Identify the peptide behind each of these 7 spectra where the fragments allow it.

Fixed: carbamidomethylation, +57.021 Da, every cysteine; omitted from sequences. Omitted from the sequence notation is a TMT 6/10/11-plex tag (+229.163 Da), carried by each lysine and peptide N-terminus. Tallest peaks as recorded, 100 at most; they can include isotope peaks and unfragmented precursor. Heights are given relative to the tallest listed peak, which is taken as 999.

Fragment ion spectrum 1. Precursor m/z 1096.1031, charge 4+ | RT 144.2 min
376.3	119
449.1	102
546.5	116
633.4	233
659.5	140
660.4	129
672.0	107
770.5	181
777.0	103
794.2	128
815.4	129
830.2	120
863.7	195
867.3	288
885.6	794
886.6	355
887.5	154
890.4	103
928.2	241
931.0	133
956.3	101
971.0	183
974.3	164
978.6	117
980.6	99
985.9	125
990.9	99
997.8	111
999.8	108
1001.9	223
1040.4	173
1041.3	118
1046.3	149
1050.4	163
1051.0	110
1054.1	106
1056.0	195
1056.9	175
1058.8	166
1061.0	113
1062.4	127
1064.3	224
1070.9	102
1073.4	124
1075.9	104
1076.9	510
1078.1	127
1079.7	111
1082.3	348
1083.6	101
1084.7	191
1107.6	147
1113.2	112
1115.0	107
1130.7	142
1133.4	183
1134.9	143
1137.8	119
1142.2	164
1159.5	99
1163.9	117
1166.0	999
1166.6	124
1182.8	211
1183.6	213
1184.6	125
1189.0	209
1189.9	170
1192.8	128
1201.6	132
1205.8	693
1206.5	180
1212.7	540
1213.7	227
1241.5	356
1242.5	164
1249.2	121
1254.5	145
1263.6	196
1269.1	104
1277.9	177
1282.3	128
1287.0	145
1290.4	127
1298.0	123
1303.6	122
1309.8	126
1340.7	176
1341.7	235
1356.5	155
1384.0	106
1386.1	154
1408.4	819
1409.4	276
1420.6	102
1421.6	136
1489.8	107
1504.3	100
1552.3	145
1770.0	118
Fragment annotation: 885.6 [y6]; 1212.7 [y21 2+]; 1076.9 [b15 2+]; 886.6 [y6 13C]; 1182.8 [b17 2+ or b8]; 863.7 [b11 2+]; 1133.4 [b16 2+]; 659.5 [y4]; 815.4 [b5]; 1290.4 [b20 2+]; 376.3 [y1]; 1163.9 [y20 2+]; 978.6 [b13 2+]; 546.5 [y3]; 1420.6 [y25 2+]
Candidate: ELLTEFGYKGEETPVIVGSALCALEGRDPELGLK as its M+3 isotope (0.99)
Elemental formula: C188[13C]12H324N43[15N]3O60S
Monoisotopic mass: 4377.3750 Da
Backbone bonds with an ion: 12 of 33
Protein: Elongation factor Tu, mitochondrial (TUFM, P49411)

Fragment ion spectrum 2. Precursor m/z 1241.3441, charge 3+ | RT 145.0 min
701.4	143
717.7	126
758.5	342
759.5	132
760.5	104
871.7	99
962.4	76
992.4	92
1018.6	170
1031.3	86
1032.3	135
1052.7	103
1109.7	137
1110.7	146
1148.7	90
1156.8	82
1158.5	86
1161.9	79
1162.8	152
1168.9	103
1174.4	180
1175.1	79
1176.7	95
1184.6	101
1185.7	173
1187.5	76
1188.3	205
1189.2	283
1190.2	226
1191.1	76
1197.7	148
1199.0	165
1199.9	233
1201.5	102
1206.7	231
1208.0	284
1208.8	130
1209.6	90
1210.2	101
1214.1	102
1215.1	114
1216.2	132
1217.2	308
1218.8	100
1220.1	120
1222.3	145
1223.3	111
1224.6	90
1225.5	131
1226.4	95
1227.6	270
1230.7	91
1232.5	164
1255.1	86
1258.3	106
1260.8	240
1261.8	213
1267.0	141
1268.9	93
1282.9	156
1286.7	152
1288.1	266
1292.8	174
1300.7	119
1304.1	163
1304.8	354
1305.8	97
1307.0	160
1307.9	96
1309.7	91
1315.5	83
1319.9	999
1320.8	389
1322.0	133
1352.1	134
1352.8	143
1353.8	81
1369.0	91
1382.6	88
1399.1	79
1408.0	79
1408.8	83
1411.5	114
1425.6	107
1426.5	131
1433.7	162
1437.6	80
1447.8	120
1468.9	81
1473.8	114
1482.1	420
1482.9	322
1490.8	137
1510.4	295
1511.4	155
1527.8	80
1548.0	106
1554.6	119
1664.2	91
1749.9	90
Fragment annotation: 1482.1 [b21 2+]; 758.5 [y5]; 1510.4 [b22 2+]; 1260.8 [y9]; 1206.7 [b6]; 1261.8 [y9 13C]; 1174.4 [b16 2+]; 1018.6 [y7]; 701.4 [y4]; 1109.7 [b15 2+]; 759.5 [y5 13C]; 1425.6 [b20 2+]; 1052.7 [b14 2+]; 871.7 [y6]; 1230.7 [b17 2+]
Candidate: KEVFPFPEVSQDELNEINQFLGPVEK as its M+2 isotope (0.70) / KEVFPFPEVSQDELNEIN(deam)QFLGPVEK as its M+1 isotope (0.10) / KEVFPFPEVSQDELN(deam)EINQFLGPVEK as its M+1 isotope (0.05) / something else (0.15)
The extra dalton could be deamidation or an isotope peak.
Protein: Complex I assembly factor ACAD9, mitochondrial (ACAD9, Q9H845)

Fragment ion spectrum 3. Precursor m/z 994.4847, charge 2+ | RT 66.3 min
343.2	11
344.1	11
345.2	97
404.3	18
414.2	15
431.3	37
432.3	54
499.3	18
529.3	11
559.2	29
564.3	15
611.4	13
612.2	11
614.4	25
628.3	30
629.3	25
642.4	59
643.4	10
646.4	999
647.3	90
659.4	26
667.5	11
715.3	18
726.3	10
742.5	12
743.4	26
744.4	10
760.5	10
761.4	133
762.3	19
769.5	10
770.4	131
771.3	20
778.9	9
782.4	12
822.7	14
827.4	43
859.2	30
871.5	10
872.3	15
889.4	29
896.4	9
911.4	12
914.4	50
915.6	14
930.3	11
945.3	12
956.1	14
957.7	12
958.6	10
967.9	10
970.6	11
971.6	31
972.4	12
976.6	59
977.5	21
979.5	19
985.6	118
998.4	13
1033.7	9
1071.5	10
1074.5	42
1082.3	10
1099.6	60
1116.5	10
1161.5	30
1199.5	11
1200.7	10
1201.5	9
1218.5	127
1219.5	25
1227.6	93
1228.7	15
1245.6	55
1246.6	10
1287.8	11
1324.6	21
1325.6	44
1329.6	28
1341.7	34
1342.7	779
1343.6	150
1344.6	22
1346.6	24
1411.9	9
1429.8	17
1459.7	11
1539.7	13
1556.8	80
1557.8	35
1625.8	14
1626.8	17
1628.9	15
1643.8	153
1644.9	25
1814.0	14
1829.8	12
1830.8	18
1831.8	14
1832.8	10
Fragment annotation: 646.4 [y6]; 1342.7 [b11]; 1643.8 [y16]; 1343.6 [b11 13C]; 761.4 [y7]; 770.4 [b5]; 1218.5 [y12]; 985.6 [prec-H2O 2+]; 345.2 [b1]; 1227.6 [b10]; 647.3 [y6 13C]; 1556.8 [y15]; 1099.6 [b9]; 642.4 [b4]; 432.3 [b2]; 914.4 [b7]; 1325.6 [b11-NH3]; 827.4 [b6]; 1074.5 [y10]; 431.3 [y4]; 1557.8 [b13]; 971.6 [b8]; 628.3 [y6-H2O]; 1161.5 [y11]; 889.4 [y8]; 559.2 [y5]; 1329.6 [y13-NH3]; 743.4 [y7-H2O]; 1219.5 [y12 13C]; 614.4 [a4]; 1644.9 [y16 13C]; 1346.6 [y13]; 1324.6 [b11-H2O]; 771.3 [b5 13C]; 762.3 [y7 13C]; 1228.7 [b10 13C]; 915.6 [b7 13C]; 972.4 [b8 13C]; 643.4 [b4 13C]
Candidate: DSPLQGSGQQN(deam)SQAGQR (0.99)
Elemental formula: C76[13C]4H131N26[15N]O32
Monoisotopic mass: 1986.9558 Da
Backbone bonds with an ion: 12 of 16
Protein: Mitogen-activated protein kinase kinase kinase kinase 4 (MAP4K4, O95819)

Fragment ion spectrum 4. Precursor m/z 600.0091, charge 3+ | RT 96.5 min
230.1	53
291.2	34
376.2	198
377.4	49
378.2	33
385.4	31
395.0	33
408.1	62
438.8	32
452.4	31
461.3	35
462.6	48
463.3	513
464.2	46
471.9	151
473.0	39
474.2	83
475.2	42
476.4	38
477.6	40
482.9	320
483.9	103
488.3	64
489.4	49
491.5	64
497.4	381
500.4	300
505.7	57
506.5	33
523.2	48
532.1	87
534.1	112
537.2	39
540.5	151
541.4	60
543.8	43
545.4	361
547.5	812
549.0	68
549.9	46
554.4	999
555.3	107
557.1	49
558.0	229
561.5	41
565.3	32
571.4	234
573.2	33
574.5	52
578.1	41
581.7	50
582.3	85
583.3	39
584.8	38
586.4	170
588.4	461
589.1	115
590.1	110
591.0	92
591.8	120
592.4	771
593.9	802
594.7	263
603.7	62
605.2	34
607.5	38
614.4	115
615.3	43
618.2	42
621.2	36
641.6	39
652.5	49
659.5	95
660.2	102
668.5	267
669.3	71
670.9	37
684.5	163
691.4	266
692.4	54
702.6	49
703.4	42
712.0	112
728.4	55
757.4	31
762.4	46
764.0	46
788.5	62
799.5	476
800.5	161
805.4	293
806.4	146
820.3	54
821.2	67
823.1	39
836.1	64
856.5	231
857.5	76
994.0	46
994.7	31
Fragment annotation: 554.4 [b8 2+]; 592.4 [y3]; 463.3 [y2]; 799.5 [b5]; 497.4 [b7 2+]; 545.4 [b8-H2O 2+]; 500.4 [y7 2+]; 805.4 [y5]; 668.5 [b10 2+]; 691.4 [y4]; 571.4 [b3]; 856.5 [b6]; 558.0 [y8 2+]; 376.2 [y1]; 684.5 [b4]; 800.5 [b5 13C]; 471.9 [y6 2+]; 806.4 [y5 13C]; 614.4 [y9 2+]; 712.0 [b11 2+]; 659.5 [b10-H2O 2+]; 857.5 [b6 13C]; 692.4 [y4 13C]; 377.4 [y1 13C]; 464.2 [y2 13C]
Candidate: LVEIN(deam)GHNVESK (0.99)
Elemental formula: C73[13C]8H134N18[15N]2O25
Monoisotopic mass: 1797.0038 Da
Backbone bonds with an ion: 9 of 11
Protein: Unconventional myosin-XVIIIa (MYO18A, Q92614)

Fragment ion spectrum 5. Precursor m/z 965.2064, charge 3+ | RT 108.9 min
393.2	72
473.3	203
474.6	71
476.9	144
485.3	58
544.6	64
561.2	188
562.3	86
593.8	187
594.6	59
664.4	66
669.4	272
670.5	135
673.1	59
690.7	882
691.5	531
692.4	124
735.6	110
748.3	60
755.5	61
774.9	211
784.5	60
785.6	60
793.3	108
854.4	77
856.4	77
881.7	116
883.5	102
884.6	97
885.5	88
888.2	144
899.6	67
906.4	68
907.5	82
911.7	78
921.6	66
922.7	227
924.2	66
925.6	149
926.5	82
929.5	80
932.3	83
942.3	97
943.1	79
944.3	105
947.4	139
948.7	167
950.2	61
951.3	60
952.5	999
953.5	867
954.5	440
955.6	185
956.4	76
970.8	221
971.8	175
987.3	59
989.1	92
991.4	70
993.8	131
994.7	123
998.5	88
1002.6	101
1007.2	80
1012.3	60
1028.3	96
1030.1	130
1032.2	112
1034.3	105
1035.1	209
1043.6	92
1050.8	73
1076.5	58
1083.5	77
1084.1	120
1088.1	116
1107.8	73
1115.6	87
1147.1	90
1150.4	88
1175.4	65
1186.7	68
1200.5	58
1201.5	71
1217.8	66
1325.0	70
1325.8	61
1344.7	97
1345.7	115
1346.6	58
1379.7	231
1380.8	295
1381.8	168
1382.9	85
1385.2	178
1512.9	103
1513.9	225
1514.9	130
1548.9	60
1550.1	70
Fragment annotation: 952.5 [b10]; 690.7 [y15 2+]; 1379.7 [y15]; 970.8 [y21 2+]; 1035.1 [b22 2+]; 1512.9 [b16]; 942.3 [b20-H2O 2+]; 1344.7 [b14]; 1083.5 [b23 2+]; 991.4 [y11]; 485.3 [y5]
Candidate: GAPAAAAAAAPPPTPAPPPPPAPVAAAAPAR as its M+2 isotope (0.40) / something else (0.60)

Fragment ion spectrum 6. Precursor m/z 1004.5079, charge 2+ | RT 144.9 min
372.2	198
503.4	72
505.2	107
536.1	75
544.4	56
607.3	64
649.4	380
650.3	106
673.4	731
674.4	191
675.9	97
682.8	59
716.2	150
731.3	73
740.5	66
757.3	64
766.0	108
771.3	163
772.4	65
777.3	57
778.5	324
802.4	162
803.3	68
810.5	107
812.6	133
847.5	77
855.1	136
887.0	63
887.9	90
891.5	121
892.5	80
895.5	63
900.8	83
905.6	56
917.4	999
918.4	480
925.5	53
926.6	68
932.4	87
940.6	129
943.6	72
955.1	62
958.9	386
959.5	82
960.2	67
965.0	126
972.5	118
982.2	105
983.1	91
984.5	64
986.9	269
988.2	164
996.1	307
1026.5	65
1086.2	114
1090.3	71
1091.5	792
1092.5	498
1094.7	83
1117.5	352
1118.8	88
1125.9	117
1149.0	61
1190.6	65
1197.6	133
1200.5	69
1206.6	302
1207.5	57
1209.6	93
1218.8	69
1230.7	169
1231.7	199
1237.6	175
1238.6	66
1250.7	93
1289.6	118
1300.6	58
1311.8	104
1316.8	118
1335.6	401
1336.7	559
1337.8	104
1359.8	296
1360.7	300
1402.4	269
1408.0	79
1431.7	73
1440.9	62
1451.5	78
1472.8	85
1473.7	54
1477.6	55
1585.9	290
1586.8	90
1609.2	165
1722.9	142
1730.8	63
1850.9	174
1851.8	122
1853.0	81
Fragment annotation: none made
Candidate: unidentified

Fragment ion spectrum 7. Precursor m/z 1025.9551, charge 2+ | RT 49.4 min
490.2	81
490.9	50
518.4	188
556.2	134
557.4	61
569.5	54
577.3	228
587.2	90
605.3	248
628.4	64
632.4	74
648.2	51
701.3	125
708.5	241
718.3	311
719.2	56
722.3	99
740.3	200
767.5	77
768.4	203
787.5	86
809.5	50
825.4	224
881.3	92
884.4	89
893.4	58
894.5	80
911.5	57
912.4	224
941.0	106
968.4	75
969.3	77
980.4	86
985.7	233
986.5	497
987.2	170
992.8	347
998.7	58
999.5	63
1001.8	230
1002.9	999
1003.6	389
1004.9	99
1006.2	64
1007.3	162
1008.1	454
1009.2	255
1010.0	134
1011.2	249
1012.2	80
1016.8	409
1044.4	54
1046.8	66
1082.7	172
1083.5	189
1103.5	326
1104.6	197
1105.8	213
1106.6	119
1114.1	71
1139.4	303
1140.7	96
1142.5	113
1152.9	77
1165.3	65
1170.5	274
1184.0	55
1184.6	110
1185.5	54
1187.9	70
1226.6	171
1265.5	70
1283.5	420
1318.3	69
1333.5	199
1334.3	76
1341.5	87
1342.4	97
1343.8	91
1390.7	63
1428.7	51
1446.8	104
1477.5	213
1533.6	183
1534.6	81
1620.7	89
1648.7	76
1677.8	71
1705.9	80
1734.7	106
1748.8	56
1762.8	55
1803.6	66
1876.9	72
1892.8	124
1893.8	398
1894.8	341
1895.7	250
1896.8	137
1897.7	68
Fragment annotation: 1283.5 [y17]; 1016.8 [prec-H2O 2+]; 718.3 [y10]; 1139.4 [y15]; 1170.5 [b12]; 605.3 [b5]; 577.3 [a5]; 825.4 [b7]; 912.4 [b8]; 1477.5 [b15]; 768.4 [b6]; 740.3 [a6]; 1333.5 [b13]; 1083.5 [b11]; 518.4 [b4]; 1533.6 [y19]; 1226.6 [y16]; 556.2 [y8-H2O]; 701.3 [y10-NH3]; 1142.5 [a12]; 1734.7 [y22]; 881.3 [y11]; 1620.7 [y20]; 884.4 [a8]; 490.2 [a4]; 894.5 [b8-H2O]; 1705.9 [b19]; 767.5 [y19 2+]; 969.3 [b9]; 1648.7 [b18]; 968.4 [y12]; 1876.9 [b22]; 1265.5 [y17-H2O]; 1390.7 [b14]; 557.4 [y8-H2O 13C]; 719.2 [y10 13C]; 1762.8 [b20]; 1428.7 [y18-H2O]
Candidate: SGGSSYGSGGGSYGSGGGGGGGR (0.99)
Elemental formula: C78[13C]4H124N27[15N]O34
Monoisotopic mass: 2049.8939 Da
Backbone bonds with an ion: 17 of 22
Protein: Keratin, type II cytoskeletal 1 (KRT1, P04264)

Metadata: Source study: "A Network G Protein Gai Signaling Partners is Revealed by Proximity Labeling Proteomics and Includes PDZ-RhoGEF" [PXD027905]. Derived from Homo sapiens. The proteins had been digested by trypsin. Peptides were fragmented with CID and the spectra were recorded on Orbitrap Fusion. Low-resolution MS/MS; allow 0.5 m/z on fragment masses.